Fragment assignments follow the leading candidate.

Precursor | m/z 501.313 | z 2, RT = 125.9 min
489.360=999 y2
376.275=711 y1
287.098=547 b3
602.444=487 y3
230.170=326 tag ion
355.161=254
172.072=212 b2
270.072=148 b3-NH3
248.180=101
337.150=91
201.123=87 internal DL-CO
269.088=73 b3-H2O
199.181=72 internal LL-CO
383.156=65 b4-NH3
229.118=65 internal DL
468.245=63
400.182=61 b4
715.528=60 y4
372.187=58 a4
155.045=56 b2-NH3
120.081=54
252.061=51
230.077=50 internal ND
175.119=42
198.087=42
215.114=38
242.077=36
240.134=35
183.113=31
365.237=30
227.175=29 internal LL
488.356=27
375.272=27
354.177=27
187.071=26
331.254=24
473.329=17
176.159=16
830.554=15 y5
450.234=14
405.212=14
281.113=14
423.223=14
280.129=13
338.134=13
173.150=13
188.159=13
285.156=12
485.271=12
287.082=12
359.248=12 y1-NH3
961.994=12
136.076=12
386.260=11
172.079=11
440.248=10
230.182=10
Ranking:
* GNDLLLK[+229.1629]	0.98
Modifications: a TMT 6/10/11-plex tag on K7
Elemental formula: C42[13C]4H81N10[15N]O13
Theoretical neutral mass: 1000.6120 Da
Share of listed intensity explained: 77%
Bonds covered: 5 of 6
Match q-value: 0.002
Source protein: Phosphatidylserine lipase ABHD16A (ABHD16A, O95870)
Residues: 446-452
Observed mass: 1000.611 Da
Order taken from the database: G1-N2

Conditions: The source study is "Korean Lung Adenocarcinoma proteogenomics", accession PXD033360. The origin of the sample is Homo sapiens. Sample conditions: material: lung tissue; clinical group: never-smoker lung adenocarcinoma without EGFR or ALK alteration; extract: tryptic peptides, high-pH reversed-phase fraction, global proteome; fraction: 8. Protease for the digest: trypsin. These are HCD spectra acquired on Q Exactive.